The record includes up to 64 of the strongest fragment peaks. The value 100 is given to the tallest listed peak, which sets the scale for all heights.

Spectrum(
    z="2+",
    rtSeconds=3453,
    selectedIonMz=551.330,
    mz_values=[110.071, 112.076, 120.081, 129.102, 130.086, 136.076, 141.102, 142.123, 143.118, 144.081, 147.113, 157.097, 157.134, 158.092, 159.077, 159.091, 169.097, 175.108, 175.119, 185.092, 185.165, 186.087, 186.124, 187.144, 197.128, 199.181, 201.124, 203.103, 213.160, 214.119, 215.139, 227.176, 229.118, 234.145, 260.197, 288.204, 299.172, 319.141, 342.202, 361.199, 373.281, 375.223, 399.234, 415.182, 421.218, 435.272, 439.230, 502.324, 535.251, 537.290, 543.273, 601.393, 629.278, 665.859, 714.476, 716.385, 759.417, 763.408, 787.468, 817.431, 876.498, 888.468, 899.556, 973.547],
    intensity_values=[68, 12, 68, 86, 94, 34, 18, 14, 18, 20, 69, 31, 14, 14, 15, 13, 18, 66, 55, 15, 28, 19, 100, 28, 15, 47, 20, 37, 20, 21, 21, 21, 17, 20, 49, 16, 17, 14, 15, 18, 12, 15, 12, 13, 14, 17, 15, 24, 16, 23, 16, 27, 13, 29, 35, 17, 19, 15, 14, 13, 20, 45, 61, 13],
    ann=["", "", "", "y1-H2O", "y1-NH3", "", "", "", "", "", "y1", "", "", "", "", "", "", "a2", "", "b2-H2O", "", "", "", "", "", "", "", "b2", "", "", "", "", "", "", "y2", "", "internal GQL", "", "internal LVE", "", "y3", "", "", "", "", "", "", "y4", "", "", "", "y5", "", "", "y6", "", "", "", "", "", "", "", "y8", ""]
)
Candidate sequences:
1. TTGQLVEIIK, near certain, 99%
Elemental formula: C49H88N12O16 | Share of listed intensity explained: 34% | Backbone bonds with an ion: 7 of 9 | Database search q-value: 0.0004 | Taxon: Dehalobacter restrictus | Neutral mass: 1100.645 Da

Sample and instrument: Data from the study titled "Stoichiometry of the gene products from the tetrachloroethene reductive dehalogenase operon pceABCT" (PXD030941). Source organism: Dehalobacter restrictus. The proteins were cleaved with trypsin. Note that the data were acquired on Orbitrap Exploris 480 with HCD fragmentation.